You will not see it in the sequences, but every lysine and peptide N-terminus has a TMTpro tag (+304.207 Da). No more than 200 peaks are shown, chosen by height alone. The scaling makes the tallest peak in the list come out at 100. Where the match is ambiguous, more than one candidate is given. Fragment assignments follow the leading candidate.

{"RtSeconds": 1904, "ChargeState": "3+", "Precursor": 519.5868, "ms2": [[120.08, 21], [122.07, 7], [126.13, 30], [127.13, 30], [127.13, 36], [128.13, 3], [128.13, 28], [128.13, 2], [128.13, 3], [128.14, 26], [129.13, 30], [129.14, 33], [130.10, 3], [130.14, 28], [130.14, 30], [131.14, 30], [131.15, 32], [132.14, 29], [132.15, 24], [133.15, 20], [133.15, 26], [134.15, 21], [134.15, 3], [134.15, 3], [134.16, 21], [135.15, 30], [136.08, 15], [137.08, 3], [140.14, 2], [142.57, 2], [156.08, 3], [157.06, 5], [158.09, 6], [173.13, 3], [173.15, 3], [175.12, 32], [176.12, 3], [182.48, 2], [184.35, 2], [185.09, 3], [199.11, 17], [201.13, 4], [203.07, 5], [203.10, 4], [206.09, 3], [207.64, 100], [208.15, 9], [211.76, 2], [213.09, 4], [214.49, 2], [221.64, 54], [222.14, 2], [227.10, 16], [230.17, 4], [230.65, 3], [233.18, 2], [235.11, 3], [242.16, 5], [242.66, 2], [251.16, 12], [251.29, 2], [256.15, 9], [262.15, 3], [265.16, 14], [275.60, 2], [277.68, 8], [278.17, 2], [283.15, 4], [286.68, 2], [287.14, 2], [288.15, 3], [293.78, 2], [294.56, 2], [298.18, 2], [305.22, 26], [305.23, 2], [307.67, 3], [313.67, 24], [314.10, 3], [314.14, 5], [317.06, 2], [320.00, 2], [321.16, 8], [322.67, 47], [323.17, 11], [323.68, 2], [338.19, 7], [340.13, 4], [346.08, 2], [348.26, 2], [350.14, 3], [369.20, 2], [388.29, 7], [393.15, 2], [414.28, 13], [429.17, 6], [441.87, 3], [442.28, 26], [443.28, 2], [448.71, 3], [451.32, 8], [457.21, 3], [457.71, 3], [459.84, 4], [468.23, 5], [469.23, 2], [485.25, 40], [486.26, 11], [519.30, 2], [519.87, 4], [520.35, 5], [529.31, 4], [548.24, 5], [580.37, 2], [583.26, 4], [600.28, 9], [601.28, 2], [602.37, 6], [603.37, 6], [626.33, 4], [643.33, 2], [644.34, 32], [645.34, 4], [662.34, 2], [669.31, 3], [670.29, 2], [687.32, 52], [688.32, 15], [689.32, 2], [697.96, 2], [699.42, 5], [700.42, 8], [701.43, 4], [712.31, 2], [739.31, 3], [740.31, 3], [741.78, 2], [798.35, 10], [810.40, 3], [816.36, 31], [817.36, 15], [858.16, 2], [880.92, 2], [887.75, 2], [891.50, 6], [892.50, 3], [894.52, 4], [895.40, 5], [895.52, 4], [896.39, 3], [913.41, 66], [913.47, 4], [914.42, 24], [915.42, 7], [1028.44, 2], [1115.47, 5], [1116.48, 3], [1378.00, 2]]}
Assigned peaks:
y7	913.41
b1²⁺	221.64
y5	687.32
b3²⁺	322.67
y3	485.25
reporter ion	127.13
reporter ion	129.14
b3	644.34
reporter ion	131.15
y1	175.12
y6	816.36
reporter ion	127.13
reporter ion	131.14
reporter ion	129.13
reporter ion	126.13
reporter ion	130.14
reporter ion	135.15
reporter ion	132.14
reporter ion	130.14
reporter ion	128.13
whole tag	305.22
reporter ion	128.14
reporter ion	133.15
b1	442.28
y7+i	914.42
reporter ion	132.15
b3-H2O²⁺	313.67
reporter ion	134.15
imm. F	120.08
reporter ion	134.16
reporter ion	133.15
internal-PE-CO	199.11
internal-PE	227.10
y6+i	817.36
y5+i	688.32
imm. Y	136.08
b2²⁺	265.16
a1	414.28
b3²⁺+i	323.17
y3+i	486.26
y6-H2O	798.35
y4	600.28
b2-H2O²⁺	256.15
y2-NH3	321.16
y2	338.19
y7+2i	915.42
y1-NH3	158.09
internal-SDPE	429.17
internal-SD	203.07
y7-H2O	895.40
y9	1115.47
y3-NH3	468.23
internal-PES	314.14
b2	529.31
b3-H2O	626.33
internal-DP	213.09
b3+i	645.34
y4-NH3	583.26
y7-NH3	896.39
imm. Y+i	137.08
internal-DP-CO	185.09
reporter ion	128.13
reporter ion	128.13
reporter ion	134.15
y7²⁺	457.21
internal-SDF	350.14
y5-H2O	669.31
y9+i	1116.48
reporter ion	134.15
y1+i	176.12
b1²⁺+i	222.14
y8	1028.44
b1+i	443.28
b3²⁺+2i	323.68
reporter ion	128.13
y5-NH3	670.29
y5+2i	689.32
y3-NH3+i	469.23
y4+i	601.28
ID: HSDPESDFYR
Confidence: 99%
PTMs: only the fixed ones; Theoretical neutral mass: 1555.7228 Da; Mass error: +10.1 ppm; Bonds covered: 9 of 9; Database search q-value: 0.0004; Stretches of unproven order: none

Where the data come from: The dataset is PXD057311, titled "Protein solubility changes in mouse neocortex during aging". The sample under study is from Mus musculus. Conditions of this sample: run type: fraction series; material: neocortex; fraction: basic pH fraction 30. Digestion protease: trypsin. Instrument: Orbitrap Exploris 480, HCD.